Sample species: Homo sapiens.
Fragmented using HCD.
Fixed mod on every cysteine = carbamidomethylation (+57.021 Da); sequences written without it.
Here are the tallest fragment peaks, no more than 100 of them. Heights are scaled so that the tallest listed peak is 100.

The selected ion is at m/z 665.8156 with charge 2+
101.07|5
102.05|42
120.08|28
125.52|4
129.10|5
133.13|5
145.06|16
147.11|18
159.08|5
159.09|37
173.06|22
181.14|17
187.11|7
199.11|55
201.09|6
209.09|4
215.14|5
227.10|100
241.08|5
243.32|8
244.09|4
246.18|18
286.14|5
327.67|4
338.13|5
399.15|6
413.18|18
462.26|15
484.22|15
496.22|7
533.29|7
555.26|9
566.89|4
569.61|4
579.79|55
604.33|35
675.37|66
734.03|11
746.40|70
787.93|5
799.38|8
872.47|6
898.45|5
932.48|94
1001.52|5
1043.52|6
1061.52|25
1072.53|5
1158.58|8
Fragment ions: {"y1": 147.11, "y2": 246.18, "y4": 462.26, "y5": 533.29, "y6": 604.33, "y7": 675.37, "y8": 746.40, "y9": 932.48, "y10": 1061.52, "y11": 1158.58, "y11++": 579.79, "b1": 173.06, "b3": 399.15, "y1-H2O": 129.10, "y10-H2O": 1043.52, "a1": 145.06, "internal PE-CO": 199.11, "internal PE-H2O": 209.09, "internal PE": 227.10, "internal PEW": 413.18, "internal PEWA": 484.22, "internal PEWAA": 555.26, "imm. E": 102.05, "imm. W": 159.09}
Call: [Carbamyl]-EPEWAAAASEVK
P(correct): 99%
Modifications: carbamylation on the N-terminus
Calculated mass: 1329.6201 Da
Error: -2.6 ppm
Share of listed intensity explained: 81%
Cleavages seen: 10 of 11
Protein match: Protein disulfide-isomerase A6 (PDIA6, Q15084)
Species: Homo sapiens
Order not fixed by the main ion series: S9-E10